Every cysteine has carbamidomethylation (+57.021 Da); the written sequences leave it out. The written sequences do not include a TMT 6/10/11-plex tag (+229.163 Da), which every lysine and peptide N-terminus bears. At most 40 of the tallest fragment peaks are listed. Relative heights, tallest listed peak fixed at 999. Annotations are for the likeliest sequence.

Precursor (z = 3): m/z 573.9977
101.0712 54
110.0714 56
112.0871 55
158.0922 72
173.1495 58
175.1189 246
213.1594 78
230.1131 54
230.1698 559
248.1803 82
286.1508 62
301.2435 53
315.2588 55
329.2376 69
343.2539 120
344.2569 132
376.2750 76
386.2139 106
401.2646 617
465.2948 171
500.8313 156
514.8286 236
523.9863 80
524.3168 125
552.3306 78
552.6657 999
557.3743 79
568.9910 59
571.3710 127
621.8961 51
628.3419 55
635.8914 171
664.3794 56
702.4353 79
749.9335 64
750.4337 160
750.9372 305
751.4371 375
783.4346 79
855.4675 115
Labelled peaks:
* 175.1189 = y_1
* 329.2376 = b_1
* 401.2646 = b_3(2+)
* 465.2948 = b_4(2+)
* 514.8286 = b_5(2+)
* 571.3710 = b_6(2+)
* 635.8914 = b_7(2+)
* 158.0922 = y_1-NH3
* 286.1508 = y_2-NH3
* 386.2139 = y_3-CH4SO
* 628.3419 = y_5-CH4SO
* 855.4675 = y_7-CH4SO
* 301.2435 = a_1
* 552.6657 = prec-CH4SO(3+)
* 101.0712 = imm(Q)
* 112.0871 = imm(R-NH3)
* 230.1698 = intact tag
Assignment: VKDQVIEM(ox)QR (0.99)
Mods: oxidation on M8
Elemental formula: C68[13C]8H132N18[15N]2O22S
Calculated mass: 1718.9755 Da
Mass error: -2.4 ppm
Bonds covered: 7 of 9
Precursor neutral mass: 1718.971 Da

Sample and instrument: The analysed material came from Oreochromis niloticus niloticus. Conditions of this sample: fraction: 10. Digest: trypsin. The mass spectrometer used was Q Exactive, with HCD as the fragmentation method.